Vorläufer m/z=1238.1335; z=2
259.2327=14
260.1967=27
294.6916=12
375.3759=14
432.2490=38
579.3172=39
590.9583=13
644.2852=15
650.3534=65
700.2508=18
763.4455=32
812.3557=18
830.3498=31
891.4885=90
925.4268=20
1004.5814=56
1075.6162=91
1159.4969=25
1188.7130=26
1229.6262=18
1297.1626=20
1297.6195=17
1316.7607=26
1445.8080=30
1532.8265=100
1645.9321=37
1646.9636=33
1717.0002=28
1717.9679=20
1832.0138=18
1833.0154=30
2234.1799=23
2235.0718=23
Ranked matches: {"IQTDDADALSEQIALGAIAFGDLK": 0.99}
Chemical formula: C108H175N27O39
Calculated mass: 2474.2540 Da
Precursor mass error: -0.6 ppm
Cleavages seen: 14 of 23
From protein: Arginine--tRNA ligase (argS, Q8KRC6)
Location: 404-427
Neutral mass: 2474.252 Da
Order not fixed by the main ion series: I1-A6, D7-A8, G16-A17, G21-D22, L23-K24
Annotation: 260.20 y2; 432.25 y4; 579.32 y5; 644.29 b6; 650.35 y6; 763.45 y7; 812.36 b8-H2O; 830.35 b8; 891.49 y9; 925.43 b9-H2O; 1004.58 y10; 1075.62 y11; 1159.50 b11; 1188.71 y12; 1229.63 p-NH3²⁺; 1316.76 y13; 1445.81 y14; 1532.83 y15; 1645.93 y16; 1832.01 y18; 1833.02 y18+i

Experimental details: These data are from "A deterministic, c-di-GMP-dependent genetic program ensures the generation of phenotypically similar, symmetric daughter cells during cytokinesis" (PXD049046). organism=Myxococcus xanthus. Experimental condition: material: cells; treatment: biotin 100 µM and cephalexin 35 µg/ml; time: 4 h; medium: 1% CTT liquid medium; extract: streptavidin enrichment of biotinylated proteins, on-bead tryptic digest. The peptides come from proteins digested with trypsin. MS/MS on Orbitrap Exploris 480, fragmentation by HCD.